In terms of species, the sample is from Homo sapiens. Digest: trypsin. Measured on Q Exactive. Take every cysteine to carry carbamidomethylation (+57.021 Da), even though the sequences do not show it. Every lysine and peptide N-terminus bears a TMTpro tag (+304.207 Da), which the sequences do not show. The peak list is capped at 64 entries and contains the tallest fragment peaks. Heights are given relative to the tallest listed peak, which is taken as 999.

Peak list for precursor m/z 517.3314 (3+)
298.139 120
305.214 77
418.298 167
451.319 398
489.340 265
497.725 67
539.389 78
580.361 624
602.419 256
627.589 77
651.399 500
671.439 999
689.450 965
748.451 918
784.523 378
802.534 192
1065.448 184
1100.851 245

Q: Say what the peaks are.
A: y1 +K at 451.319 | y2 +E at 580.361 | y3 +A at 651.399 | y4 +P at 748.451 | b1 +L at 418.298 | b3 +AL at 602.419 | b4 +S at 689.450 | b5 +I at 802.534 | b4-H2O at 671.439 | b5-H2O at 784.523 | int(PAE) at 298.139 | cleaved tag at 305.214

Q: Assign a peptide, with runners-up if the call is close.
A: LALSIPAEK (99%)

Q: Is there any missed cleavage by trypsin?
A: There are none.